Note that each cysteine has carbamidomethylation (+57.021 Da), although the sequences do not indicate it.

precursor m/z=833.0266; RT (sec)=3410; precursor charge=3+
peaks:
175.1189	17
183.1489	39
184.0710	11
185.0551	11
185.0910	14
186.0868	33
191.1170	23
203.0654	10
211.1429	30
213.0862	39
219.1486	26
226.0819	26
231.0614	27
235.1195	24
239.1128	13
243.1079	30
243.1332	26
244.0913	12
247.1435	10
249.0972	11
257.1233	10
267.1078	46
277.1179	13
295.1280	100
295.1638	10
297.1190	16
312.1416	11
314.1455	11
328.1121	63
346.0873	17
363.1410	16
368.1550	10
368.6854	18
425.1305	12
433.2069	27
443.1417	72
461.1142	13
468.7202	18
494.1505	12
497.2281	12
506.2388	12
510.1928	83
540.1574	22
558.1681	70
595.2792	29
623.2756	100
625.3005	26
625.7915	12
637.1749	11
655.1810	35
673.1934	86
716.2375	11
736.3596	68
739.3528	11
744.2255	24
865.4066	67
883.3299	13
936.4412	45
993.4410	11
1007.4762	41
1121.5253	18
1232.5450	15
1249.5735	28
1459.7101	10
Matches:
1) HENEILEAANQPLPDDDDDAFE: tentative, 50%
2) HENEIIEAANQPLPDDDDDAFE: tentative, 50%
Observed mass: 2496.058 Da
Peak assignments for the first candidate: 623.2756 (b_5) | 295.1280 (y_2) | 673.1934 (int PDDDDD) | 510.1928 (b_4) | 443.1417 (int PDDD) | 558.1681 (int PDDDD) | 736.3596 (b_6) | 865.4066 (b_7) | 328.1121 (int PDD) | 267.1078 (b_2) | 936.4412 (b_8) | 1007.4762 (b_9) | 183.1489 (int PL-CO) | 213.0862 (int PD) | 186.0868 (int AN) | 211.1429 (int PL) | 243.1079 (int NQ) | 595.2792 (a_5) | 1249.5735 (b_11) | 433.2069 (b_7(2+)) | 231.0614 (int DD) | 625.3005 (b_11(2+)) | 226.0819 (int EN-H2O) | 243.1332 (int EI) | 368.6854 (b_6(2+)) | 468.7202 (b_8(2+)) | 1121.5253 (b_10) | 346.0873 (int DDD) | 363.1410 (b_3-H2O) | 1232.5450 (b_11-NH3) | 185.0910 (int PD-CO) | 277.1179 (y_2-H2O) | 239.1128 (a_2) | 461.1142 (int DDDD) | 244.0913 (int EN) | 312.1416 (b_5(2+)) | 314.1455 (int ANQ) | 249.0972 (b_2-H2O) | 1459.7101 (b_13) | 203.0654 (int DD-CO) | 257.1233 (int AAN)

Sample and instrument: The protease here was trypsin. Fragmentation by HCD.